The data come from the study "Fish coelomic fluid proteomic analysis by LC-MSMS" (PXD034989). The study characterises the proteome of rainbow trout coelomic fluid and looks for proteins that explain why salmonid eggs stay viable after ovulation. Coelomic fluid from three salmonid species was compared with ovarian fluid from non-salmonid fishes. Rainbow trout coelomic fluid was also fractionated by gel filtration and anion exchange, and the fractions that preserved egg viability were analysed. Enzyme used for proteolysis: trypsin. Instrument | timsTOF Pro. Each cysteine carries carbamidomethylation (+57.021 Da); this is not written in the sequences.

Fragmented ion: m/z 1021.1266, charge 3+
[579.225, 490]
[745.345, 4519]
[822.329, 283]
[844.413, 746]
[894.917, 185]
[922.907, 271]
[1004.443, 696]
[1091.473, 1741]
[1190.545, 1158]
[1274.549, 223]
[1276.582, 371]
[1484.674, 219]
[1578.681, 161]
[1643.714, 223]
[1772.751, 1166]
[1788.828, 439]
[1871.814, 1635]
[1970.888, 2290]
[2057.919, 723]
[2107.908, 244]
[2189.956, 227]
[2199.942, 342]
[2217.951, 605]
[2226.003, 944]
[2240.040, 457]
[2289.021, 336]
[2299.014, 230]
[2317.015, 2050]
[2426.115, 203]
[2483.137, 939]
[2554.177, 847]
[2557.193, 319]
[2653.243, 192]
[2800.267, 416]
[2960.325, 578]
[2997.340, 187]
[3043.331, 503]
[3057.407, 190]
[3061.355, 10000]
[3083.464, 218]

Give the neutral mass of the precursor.
The expression (m/z − 1.00728) × 3 evaluates to 3060.358 Da.

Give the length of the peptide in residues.
A total of 27 residues.

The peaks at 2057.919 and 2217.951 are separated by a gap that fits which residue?
Gap: 160.032 | Match: cysteine (C) with carbamidomethylation | Residue mass: 160.031

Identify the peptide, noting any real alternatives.
TCM(ox)VAGWSNHLPICEVVSCVPEATDGR
Reliability: 95%

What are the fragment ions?
precursor at 3061.36, y7 at 745.35, b17 at 1970.89, b20 at 2317.02, y10 at 1091.47, b16 at 1871.81, b15 at 1772.75, y11 at 1190.55, y22 at 2483.14, y23 at 2554.18, y8 at 844.41, b18 at 2057.92, y9 at 1004.44, b19 at 2217.95, y26 at 2960.33, b5 at 579.23, y20 at 2240.04, y16 at 1788.83, y25 at 2800.27, b19-H2O at 2199.94, a20 at 2289.02, b7 at 822.33, b20-H2O at 2299.01, a19 at 2189.96, b14 at 1643.71, y21 at 2426.12, y24 at 2653.24, y16++ at 894.92, y14 at 1578.68

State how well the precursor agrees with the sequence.
The error is +0.6 ppm relative to the theoretical m/z of 1021.1260.